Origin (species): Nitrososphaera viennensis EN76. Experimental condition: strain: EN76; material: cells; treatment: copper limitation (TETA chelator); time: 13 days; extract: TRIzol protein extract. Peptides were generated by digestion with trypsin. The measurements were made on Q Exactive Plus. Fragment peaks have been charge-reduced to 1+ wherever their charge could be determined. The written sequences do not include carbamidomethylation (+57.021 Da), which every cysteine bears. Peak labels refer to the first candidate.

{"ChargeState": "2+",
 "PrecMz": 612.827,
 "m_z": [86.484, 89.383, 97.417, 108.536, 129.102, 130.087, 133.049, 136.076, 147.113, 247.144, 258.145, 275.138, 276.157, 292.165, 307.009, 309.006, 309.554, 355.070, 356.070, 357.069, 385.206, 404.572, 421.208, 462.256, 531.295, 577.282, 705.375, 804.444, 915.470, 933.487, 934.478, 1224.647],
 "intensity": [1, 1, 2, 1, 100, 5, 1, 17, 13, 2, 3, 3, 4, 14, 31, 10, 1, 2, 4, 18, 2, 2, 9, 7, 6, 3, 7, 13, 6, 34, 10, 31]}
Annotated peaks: 147.113 = y1 +K | 276.157 = y2 +E | 462.256 = y4 +SV | 577.282 = y5 +D | 705.375 = y6 +K | 804.444 = y7 +V | 933.487 = y8 +E | 531.295 = y9^2 +K | 292.165 = b2 +YK | 421.208 = b3 +E | 129.102 = y1-18 | 130.087 = y1-17 | 258.145 = y2-18 | 915.470 = y8-18 | 275.138 = b2-17 | 1224.647 = precursor | 136.076 = imm(Y)
Proposed peptides: {"YKEVKDSVEK": "confident, 99%"}
PTMs: none; Molecular formula: C54H89N13O19; Theoretical neutral mass: 1223.6398 Da; Explained intensity: 76%; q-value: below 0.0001; Organism: Nitrososphaera viennensis; Measured neutral mass: 1223.639 Da; Order not shown by the fragments: S7-V8